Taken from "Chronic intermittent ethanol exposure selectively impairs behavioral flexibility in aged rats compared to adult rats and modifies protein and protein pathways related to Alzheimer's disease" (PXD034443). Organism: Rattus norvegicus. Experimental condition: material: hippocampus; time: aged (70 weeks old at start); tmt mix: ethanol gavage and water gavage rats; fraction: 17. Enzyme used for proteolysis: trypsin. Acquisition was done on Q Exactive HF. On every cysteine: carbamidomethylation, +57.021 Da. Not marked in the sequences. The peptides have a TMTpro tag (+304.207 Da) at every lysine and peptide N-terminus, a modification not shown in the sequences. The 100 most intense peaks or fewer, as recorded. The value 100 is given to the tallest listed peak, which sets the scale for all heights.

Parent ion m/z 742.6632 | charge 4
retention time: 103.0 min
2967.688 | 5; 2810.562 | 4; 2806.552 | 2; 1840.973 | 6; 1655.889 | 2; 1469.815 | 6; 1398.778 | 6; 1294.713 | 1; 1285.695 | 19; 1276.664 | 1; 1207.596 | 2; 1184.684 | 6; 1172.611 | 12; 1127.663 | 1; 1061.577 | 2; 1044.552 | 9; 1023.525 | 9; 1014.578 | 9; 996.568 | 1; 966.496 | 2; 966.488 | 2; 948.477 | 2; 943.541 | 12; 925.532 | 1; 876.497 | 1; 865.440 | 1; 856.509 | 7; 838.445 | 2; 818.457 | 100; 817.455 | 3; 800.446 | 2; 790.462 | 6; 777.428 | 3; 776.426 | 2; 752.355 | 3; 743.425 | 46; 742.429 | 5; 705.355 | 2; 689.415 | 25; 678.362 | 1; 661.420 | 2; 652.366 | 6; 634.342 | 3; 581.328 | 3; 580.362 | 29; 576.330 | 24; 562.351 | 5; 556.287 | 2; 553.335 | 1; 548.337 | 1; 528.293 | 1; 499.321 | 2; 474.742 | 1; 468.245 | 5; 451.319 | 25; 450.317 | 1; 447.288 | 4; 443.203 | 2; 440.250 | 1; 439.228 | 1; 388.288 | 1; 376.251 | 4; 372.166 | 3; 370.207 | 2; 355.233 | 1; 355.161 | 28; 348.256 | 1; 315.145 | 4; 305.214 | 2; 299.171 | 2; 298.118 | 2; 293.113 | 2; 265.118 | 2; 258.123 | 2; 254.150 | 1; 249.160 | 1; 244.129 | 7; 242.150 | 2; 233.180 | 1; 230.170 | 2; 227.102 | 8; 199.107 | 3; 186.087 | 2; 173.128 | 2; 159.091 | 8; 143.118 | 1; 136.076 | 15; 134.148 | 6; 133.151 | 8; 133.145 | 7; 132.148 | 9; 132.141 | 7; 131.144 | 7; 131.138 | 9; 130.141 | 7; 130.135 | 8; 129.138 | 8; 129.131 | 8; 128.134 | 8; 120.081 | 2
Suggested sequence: AAELEPEQLLAWQGLASLYEK (0.99)
Modifications: only the fixed ones
Calculated monoisotopic mass: 2966.6250 Da
Cleavages seen: 18 of 20
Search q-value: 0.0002
Source protein: SKI3 subunit of superkiller complex (Skic3, D3ZL50)
Measured neutral mass: 2966.624 Da
Identified fragments:
451.319 → y1+ +K
580.362 → y2+ +E
856.509 → y4+ +LY
943.541 → y5+ +S
1014.578 → y6+ +A
1127.663 → y7+ +L
1184.684 → y8+ +G
376.251 → b1+ +A
447.288 → b2+ +A
576.330 → b3+ +E
689.415 → b4+ +L
818.457 → b5+ +E
1044.552 → b7+ +PE
1172.611 → b8+ +Q
1285.695 → b9+ +L
1398.778 → b10+ +L
1469.815 → b11+ +A
1655.889 → b12+ +W
1840.973 → b14+ +QG
562.351 → y2-H2O+
925.532 → y5-H2O+
996.568 → y6-H2O+
776.426 → y11-H2O++
800.446 → b5-H2O+
348.256 → a1+
548.337 → a3+
661.420 → a4+
790.462 → a5+
186.087 → internal-QG
199.107 → internal-EP-CO
227.102 → internal-EP
242.150 → internal-QL
258.123 → internal-AW
265.118 → internal-YE-CO
293.113 → internal-YE
299.171 → internal-QGL
315.145 → internal-WQ
355.161 → internal-PEQ
355.233 → internal-QLL
370.207 → internal-QGLA
372.166 → internal-WQG
443.203 → internal-AWQG
468.245 → internal-PEQL
581.328 → internal-PEQLL
652.366 → internal-PEQLLA
136.076 → imm Y
159.091 → imm W
305.214 → tag ion
128.134 → reporter
129.131 → reporter
129.138 → reporter
130.135 → reporter
130.141 → reporter
131.138 → reporter
131.144 → reporter
132.141 → reporter
132.148 → reporter
133.145 → reporter
133.151 → reporter
134.148 → reporter